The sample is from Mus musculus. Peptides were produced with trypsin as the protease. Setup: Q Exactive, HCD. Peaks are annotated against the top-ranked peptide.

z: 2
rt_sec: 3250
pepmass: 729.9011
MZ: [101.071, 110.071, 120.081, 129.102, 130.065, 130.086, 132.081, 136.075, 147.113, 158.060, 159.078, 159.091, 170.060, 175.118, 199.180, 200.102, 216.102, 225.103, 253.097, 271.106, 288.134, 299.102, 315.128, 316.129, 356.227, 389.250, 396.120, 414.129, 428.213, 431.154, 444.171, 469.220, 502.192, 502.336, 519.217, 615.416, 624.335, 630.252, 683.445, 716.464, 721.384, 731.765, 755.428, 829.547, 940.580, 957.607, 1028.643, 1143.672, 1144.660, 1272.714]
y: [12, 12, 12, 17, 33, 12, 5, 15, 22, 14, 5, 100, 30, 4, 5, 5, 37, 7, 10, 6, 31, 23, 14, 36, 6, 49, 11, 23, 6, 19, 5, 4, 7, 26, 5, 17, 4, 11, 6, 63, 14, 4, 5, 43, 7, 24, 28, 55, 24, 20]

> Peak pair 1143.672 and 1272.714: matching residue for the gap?
Gap: 129.042 | Match: glutamate (E) | Residue mass: 129.043

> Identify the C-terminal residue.
The residue is lysine (K).

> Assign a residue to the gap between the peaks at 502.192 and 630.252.
The match is glutamine (Q): gap 128.060, residue mass 128.059.

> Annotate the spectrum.
147.113	y1
389.250	y2
502.336	y3
615.416	y4
716.464	y5
829.547	y6
957.607	y7
1028.643	y8
1143.672	y9
1272.714	y10
316.129	b2
431.154	b3
502.192	b4
630.252	b5
129.102	y1-H2O
130.086	y1-NH3
940.580	y7-NH3
288.134	a2
721.384	parent-NH3 2+
200.102	internal AQ
315.128	internal DAQ
356.227	internal LK[+114.0429]
428.213	internal DAQI
444.171	internal EDAQ
101.071	imm. Q
159.091	imm. W

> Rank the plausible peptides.
WEDAQITLLK[+114.0429]K
How sure: secure

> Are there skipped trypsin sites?
No missed sites.